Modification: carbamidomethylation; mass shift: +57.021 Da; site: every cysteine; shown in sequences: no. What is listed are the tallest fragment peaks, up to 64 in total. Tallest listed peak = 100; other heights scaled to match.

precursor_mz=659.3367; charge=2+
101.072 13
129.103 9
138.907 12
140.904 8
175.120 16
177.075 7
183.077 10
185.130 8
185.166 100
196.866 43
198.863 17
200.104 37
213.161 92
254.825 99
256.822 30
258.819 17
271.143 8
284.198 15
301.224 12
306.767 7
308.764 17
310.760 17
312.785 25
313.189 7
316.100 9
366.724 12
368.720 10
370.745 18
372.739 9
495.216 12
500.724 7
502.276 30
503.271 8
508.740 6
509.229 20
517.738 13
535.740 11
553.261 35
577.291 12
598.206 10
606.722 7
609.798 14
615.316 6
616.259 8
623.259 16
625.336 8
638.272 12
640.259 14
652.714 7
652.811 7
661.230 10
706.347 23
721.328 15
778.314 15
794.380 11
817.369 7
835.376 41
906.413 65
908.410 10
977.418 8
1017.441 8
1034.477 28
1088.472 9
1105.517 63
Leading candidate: VLAQAEECNRK, probability 0.99
Formula: C53H92N18O19S; Calculated monoisotopic mass: 1316.6507 Da; Precursor error: +6.2 ppm; Explained intensity: 48%; Source protein: Smr domain-containing protein (CAALFM_C206920CA, Q59Z54); Residues: 71-81; Organism: Candida albicans
Interpreted peaks: imm Q (101.07), y1-18 (129.10), int LA (185.13), a2 (185.17), int AQ (200.10), b2 (213.16), int AQA (271.14), b3 (284.20), int LAQ (313.19), y8-18^2+ (508.74), y8-17^2+ (509.23), y8^2+ (517.74), y9^2+ (553.26), y4 (577.29), y10^2+ (609.80), y6-18 (817.37), y6 (835.38), y7 (906.41), y8-17 (1017.44), y8 (1034.48), y9-17 (1088.47), y9 (1105.52)

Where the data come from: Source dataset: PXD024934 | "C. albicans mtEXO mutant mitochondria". Organism(s): Candida albicans. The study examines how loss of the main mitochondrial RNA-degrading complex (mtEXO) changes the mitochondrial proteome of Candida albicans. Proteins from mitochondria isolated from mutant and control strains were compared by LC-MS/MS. Experimental condition: material: isolated mitochondria; extract: FASP trypsin digest. Cleaved with trypsin. Which instrument and fragmentation? LTQ Orbitrap Elite and HCD.